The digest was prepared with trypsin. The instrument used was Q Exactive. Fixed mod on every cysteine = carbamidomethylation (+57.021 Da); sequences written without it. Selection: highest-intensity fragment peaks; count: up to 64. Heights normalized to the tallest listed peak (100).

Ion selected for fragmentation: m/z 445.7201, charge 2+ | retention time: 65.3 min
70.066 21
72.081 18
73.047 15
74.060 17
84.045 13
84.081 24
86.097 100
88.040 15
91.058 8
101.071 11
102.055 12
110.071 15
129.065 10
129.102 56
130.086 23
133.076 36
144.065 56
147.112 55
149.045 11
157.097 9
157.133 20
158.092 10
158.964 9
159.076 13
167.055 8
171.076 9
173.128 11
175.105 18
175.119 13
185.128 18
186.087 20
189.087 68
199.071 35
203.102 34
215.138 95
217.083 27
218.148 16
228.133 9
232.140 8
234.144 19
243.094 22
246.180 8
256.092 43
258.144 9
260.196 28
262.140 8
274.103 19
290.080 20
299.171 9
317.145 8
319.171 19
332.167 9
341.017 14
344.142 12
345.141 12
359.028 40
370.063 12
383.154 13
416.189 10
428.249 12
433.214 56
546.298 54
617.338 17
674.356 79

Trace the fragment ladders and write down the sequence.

Precursor m/z = 445.7201, charge = 2+, neutral mass = 889.426 Da.

With water plus a proton (19.018) as the starting point, the y ladder from the C-terminus reads:
y1 175.119: +156.101 = R
y2 232.140: +57.021 = G
y3 319.171: +87.031 = S
y4 433.214: +114.043 = N
y5 546.298: +113.084 = L/I
y6 617.338: +71.040 = A
y7 674.356: +57.018 = G
From the last y ion up to MH+: 216.08 = tentatively D + T, or E + S, order unknown

b series from the N-terminal end, starting value H+ (1.007):
b2 217.083: +216.076 = tentatively D + T, or E + S, order unknown
b3 274.103: +57.020 = G
b4 345.141: +71.038 = A

Reading, N- to C-terminus: [gap 216.076]GALNSGR (unresolved stretches are given as masses). I and L are not distinguished.

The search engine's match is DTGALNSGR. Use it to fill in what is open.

DT accounts for the 216.076 gap (calc. 216.075).
The whole peptide comes to 889.425 Da, against 889.426 measured.

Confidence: 99%
Matched peaks:
T immonium 74.060
L/I immonium 86.097
a1 88.040
y1-17 158.092
y1 175.119
a2 189.087
b2-18 199.071
b2 217.083
y2 232.140
b3-18 256.092
b3 274.103
ALN internal 299.171
a4 317.145
y3 319.171
b4 345.141
y4-17 416.189
y4 433.214
y5 546.298
y6 617.338
y7 674.356